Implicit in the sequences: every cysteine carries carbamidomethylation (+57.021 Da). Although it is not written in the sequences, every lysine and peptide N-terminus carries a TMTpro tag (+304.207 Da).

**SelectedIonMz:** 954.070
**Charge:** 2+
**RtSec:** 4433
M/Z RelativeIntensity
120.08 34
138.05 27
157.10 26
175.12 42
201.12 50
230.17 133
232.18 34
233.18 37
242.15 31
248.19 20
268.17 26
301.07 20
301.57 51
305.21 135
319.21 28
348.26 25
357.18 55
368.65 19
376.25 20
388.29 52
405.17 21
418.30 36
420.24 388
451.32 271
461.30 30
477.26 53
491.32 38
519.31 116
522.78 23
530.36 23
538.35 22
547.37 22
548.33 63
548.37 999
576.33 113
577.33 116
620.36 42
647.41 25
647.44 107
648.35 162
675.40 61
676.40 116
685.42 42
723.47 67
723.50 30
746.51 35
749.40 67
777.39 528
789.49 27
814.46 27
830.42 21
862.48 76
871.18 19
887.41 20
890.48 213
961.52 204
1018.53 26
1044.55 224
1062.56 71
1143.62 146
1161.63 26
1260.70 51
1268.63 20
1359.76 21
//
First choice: DVEEIATVVVPK
Reliability: 0.99
Modified residues: only the fixed ones; Elemental formula: C74[13C]14H149N15[15N]4O26; Monoisotopic mass: 1906.1272 Da; Explained intensity: 70%; Bond coverage: 11 of 11; Protein: Protein LLP homolog (Llph, F7FF98); Protein positions: 43-54; Organism: Rattus norvegicus; Neutral mass: 1906.125 Da; Stretches of unproven order: none
Explained peaks: 201.12 int TV; 305.21 whole tag; 420.24 b1; 451.32 y1; 491.32 a2; 519.31 b2; 530.36 y2-H2O; 548.37 y2; 620.36 a3; 647.44 y3; 648.35 b3; 746.51 y4; 749.40 a4; 777.39 b4; 862.48 a5; 890.48 b5; 961.52 b6; 1044.55 b7-H2O; 1062.56 b7; 1143.62 b8-H2O; 1161.63 b8; 1260.70 b9; 1359.76 b10

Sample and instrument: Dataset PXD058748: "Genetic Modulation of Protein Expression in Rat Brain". Species sampled: Rattus norvegicus. Conditions of this sample: material: whole brain. Proteins were digested with trypsin. Instrument used: Orbitrap Fusion. Fragmentation used: HCD.